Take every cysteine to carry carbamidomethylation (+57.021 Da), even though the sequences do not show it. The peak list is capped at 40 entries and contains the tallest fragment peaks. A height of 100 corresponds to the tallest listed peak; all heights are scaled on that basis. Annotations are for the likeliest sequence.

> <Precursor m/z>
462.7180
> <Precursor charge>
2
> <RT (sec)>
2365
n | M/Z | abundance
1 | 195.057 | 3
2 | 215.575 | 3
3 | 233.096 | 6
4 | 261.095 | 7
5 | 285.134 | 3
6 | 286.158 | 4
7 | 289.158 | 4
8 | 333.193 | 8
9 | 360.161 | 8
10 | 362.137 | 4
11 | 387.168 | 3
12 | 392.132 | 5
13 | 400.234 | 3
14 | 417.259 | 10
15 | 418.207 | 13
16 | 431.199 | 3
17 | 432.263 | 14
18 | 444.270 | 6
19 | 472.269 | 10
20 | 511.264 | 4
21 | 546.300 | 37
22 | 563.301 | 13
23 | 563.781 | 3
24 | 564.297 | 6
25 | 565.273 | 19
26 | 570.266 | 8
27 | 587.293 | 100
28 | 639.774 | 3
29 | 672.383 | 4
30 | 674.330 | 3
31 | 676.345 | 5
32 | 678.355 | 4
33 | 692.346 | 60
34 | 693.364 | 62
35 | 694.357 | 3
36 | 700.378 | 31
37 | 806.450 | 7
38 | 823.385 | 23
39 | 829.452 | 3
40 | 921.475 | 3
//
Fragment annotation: y2 (333.193), y3 (432.263), y4 (563.301), y5 (692.346), y6 (823.385), b2 (233.096), b3 (362.137), y5-H2O (674.330), internal-EMV (360.161), internal-MEM (392.132)
First choice: TMEMVWK
P(correct): 0.99
Molecular formula: C41H65N9O11S2
Calculated monoisotopic mass: 923.4245 Da
Order not shown by the fragments: W6-K7

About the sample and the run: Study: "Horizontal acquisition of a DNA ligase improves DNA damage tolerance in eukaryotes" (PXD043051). Sample: Adineta vaga. Sample conditions: material: whole animal soluble protein extract. Proteins were digested with trypsin. Measured on timsTOF Pro.